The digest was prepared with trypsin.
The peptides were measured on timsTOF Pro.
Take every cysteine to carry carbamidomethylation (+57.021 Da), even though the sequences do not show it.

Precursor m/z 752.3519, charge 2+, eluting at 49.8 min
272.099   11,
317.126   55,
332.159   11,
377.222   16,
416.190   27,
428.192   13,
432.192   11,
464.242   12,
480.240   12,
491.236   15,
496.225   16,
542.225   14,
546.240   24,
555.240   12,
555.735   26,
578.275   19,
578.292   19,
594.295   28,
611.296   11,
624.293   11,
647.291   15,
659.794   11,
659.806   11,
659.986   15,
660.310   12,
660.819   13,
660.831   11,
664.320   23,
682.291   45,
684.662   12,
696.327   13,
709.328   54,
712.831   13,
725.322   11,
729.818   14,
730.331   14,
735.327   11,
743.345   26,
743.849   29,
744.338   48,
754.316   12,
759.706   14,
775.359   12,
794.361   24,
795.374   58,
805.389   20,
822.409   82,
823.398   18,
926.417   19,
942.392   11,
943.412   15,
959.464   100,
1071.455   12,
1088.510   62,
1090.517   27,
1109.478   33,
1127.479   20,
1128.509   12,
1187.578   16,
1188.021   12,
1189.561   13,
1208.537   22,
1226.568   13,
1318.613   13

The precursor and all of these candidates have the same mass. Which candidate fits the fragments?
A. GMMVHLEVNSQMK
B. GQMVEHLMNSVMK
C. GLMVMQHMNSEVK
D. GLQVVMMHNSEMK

GQMVEHLMNSVMK, listed as B. How many b and y ions match? 1 for A, 17 for B, 1 for C and 1 for D.

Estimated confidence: 0.99
Ion assignments: 959.46 y8 | 822.41 y7 | 1088.51 y9 | 795.37 b7 | 317.13 b3 | 709.33 y6 | 682.29 b6 | 1109.48 b10-H2O | 743.85 prec-NH3++ | 594.30 y10++ | 416.19 b4 | 743.35 prec-H2O++ | 555.74 b10-NH3++ | 1208.54 b11-H2O | 1127.48 b10 | 805.39 y7-NH3 | 578.29 y5 | 926.42 b8 | 496.23 internal-HLMN | 377.22 y3 | 1187.58 y10 | 1318.61 y11 | 1226.57 b11 | 464.24 y4 | 660.31 y11++ M+1 | 555.24 b10-H2O++ | 480.24 y8++ | 659.81 y11++